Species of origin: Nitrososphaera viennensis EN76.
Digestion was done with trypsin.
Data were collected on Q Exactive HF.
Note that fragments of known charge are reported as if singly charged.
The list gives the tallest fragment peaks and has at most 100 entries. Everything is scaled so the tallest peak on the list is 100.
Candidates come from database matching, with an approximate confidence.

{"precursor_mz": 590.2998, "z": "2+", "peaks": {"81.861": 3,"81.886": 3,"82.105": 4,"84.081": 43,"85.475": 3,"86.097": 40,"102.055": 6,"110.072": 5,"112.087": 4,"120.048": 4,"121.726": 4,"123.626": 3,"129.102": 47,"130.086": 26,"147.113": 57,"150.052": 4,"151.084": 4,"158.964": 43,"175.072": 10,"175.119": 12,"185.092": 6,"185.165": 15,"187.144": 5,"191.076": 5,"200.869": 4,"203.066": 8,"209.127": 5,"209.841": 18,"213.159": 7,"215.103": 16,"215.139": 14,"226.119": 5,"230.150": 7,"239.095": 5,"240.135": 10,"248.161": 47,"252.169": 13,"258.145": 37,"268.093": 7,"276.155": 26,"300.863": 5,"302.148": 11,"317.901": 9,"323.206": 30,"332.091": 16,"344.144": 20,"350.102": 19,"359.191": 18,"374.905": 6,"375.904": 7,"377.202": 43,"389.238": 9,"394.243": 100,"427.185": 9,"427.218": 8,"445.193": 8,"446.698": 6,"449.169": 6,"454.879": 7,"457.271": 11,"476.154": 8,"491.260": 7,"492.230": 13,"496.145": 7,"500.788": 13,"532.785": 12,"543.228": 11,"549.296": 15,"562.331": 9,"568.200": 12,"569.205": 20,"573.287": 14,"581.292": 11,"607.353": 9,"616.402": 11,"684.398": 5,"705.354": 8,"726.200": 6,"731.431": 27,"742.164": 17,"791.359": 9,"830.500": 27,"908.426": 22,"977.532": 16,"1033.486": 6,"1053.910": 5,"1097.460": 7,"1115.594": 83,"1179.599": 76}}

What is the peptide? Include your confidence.
DSM[Oxidation]VDKVIEK, probability 0.99

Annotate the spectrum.
K-NH3 immonium	84.08
L/I immonium	86.10
E immonium	102.06
y1-H2O	129.10
y1-NH3	130.09
y1	147.11
a2	175.07
b2	203.07
y2-H2O	258.15
y2	276.16
b3-H2O	332.09
b3	350.10
y3	389.24
b4	449.17
y9-CH4SO²⁺	500.79
y9²⁺	532.79
parent-H2O²⁺	581.29
y5	616.40
y6	731.43
b7	791.36
y7	830.50
y8	977.53
b9	1033.49
parent	1179.60